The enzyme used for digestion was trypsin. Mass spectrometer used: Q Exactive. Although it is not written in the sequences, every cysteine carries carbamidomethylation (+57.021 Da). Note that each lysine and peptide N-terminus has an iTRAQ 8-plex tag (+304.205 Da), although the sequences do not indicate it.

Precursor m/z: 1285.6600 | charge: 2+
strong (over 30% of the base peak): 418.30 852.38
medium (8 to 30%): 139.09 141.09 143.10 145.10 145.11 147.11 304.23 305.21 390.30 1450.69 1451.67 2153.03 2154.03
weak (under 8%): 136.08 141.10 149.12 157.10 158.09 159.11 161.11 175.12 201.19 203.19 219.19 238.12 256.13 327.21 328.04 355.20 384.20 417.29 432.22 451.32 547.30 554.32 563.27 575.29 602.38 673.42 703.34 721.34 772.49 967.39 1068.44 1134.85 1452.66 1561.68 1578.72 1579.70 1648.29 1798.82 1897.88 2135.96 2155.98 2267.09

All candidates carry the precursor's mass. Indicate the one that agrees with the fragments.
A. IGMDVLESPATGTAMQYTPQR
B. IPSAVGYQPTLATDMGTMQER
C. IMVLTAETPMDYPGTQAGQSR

Option B, IPSAVGYQPTLATDMGTMQER. Counting the matched b and y ions gives 3 for A, 15 for B and 3 for C.

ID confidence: 90%
Peak assignments: 175.12 y1, 432.22 y3, 721.34 y6, 852.38 y7, 967.39 y8, 1068.44 y9, 1450.69 y13, 1578.72 y14, 1798.82 y16, 1897.88 y17, 2153.03 y20, 418.30 b1, 602.38 b3, 673.42 b4, 772.49 b5, 158.09 y1-NH3, 1561.68 y14-NH3, 2135.96 y20-NH3, 390.30 a1, 157.10 internal VG, 238.12 internal PSA-H2O, 256.13 internal PSA, 355.20 internal PSAV, 575.29 internal PSAVGY, 136.08 imm Y, 2154.03 y20 isotope